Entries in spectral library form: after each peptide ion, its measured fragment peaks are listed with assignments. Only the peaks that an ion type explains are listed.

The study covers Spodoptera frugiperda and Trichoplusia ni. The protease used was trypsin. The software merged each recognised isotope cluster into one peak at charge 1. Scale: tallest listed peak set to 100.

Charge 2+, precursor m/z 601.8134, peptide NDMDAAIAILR
157.13 6 internal AI-CO
158.09 10 y1-NH3
175.12 56 y1
185.13 9 internal AI
187.07 6 internal DA
199.18 12 internal IL-CO
202.08 39 a2
212.07 9 b2-H2O
213.05 8 b2-NH3
219.08 10 internal DM-CO
227.18 9 internal IL
230.08 82 b2
247.08 10 internal DM
258.11 9 internal DAA
271.18 15 y2-NH3
288.20 16 y2
318.11 7 internal MDA
327.20 6 internal AAIA
344.09 9 b3-NH3
361.12 14 b3
362.10 7 internal DMD
384.26 7 y3-NH3
401.29 12 y3
459.12 6 b4-NH3
472.32 47 y4
585.41 51 y5
593.30 7 p-NH3++
656.45 63 y6
727.48 90 y7
842.51 100 y8
973.55 54 y9
1088.57 6 y10
Confidence: firm, 99%